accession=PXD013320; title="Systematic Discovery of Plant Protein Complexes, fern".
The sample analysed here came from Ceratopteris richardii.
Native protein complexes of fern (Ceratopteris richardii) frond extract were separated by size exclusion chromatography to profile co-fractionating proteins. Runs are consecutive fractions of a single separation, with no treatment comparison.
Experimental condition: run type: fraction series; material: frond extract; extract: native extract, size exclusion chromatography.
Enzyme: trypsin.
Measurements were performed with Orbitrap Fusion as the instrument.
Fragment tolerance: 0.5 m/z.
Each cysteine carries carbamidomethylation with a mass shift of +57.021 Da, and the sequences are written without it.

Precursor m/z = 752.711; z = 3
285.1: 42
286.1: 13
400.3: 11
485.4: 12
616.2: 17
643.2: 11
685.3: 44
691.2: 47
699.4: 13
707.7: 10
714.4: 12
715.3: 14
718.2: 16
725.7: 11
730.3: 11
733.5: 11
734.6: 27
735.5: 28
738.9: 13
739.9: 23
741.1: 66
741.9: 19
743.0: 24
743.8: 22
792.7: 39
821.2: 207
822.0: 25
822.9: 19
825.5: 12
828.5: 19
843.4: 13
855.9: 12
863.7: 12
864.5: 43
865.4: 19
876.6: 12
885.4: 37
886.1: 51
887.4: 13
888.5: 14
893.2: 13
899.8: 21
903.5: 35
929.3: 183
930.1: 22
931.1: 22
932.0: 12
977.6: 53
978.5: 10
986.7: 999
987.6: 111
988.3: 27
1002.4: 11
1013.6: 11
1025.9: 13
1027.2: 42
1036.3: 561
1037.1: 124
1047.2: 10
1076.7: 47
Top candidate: NAVDSEGGEITVAAVHSMELVK
Conf.: 0.99
Chemical formula: C95H158N26O35S; Share of listed intensity explained: 62%; Bond coverage: 5 of 21; Species: Ceratopteris richardii; Observed mass: 2255.111 Da
Ions assigned:
792.7: y15^2+
821.2: y16^2+
929.3: y18^2+
986.7: y19^2+
1036.3: y20^2+
285.1: b3
977.6: y19-H2O^2+